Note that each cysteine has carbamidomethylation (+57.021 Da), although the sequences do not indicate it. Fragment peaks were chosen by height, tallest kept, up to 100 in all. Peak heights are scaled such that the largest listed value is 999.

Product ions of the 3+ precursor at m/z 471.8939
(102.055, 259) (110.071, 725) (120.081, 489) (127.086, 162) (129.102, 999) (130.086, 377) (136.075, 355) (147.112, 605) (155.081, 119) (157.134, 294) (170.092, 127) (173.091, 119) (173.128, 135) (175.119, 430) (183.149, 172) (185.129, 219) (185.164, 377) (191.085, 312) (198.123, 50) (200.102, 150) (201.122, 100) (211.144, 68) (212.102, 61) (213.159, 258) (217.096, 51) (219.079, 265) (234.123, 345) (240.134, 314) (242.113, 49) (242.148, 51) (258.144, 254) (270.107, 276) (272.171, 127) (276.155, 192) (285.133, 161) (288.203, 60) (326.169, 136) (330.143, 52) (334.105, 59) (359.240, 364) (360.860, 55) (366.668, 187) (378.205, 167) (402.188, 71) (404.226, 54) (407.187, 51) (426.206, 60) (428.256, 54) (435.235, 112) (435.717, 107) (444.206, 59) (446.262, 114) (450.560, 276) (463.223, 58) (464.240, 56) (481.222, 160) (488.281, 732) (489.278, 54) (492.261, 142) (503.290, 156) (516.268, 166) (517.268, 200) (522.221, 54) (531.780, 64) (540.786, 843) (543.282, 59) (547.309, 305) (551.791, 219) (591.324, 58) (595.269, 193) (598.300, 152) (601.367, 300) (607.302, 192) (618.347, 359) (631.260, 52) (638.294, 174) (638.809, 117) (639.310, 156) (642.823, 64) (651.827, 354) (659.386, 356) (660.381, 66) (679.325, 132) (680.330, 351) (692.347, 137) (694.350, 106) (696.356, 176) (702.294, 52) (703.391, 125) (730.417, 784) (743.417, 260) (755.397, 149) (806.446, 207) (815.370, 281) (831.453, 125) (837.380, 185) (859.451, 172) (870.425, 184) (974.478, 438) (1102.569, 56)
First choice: M[Oxidation]ADPLDHATGIEK [0.99]
Mods: oxidation on M1
Theoretical neutral mass: 1412.6606 Da
Intensity explained: 37%
Backbone bonds with an ion: 10 of 12
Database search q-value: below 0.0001
Residues the ladder does not order: M1-A2, G10-I11
Labelled peaks: 147.112 (y1+); 276.155 (y2+); 446.262 (y4+); 547.309 (y5+); 618.347 (y6+); 755.397 (y7+); 378.205 (y7++); 870.425 (y8+); 435.717 (y8++); 492.261 (y9++); 540.786 (y10++); 360.860 (y10+++); 598.300 (y11++); 219.079 (b2+); 334.105 (b3+); 129.102 (y1-H2O+); 130.086 (y1-NH3+); 258.144 (y2-H2O+); 531.780 (y10-H2O++); 155.081 (b2-CH4SO+); 270.107 (b3-CH4SO+); 595.269 (b6-CH4SO+); 191.085 (a2+); 450.560 (p-CH4SO+++); 326.169 (int DPL); 102.055 (immonium E); 110.071 (immonium H)

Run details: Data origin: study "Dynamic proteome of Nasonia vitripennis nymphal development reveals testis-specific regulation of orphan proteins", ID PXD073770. The origin of the sample is Nasonia vitripennis. Peptides were produced with trypsin as the protease. Instrument of acquisition: Q Exactive HF.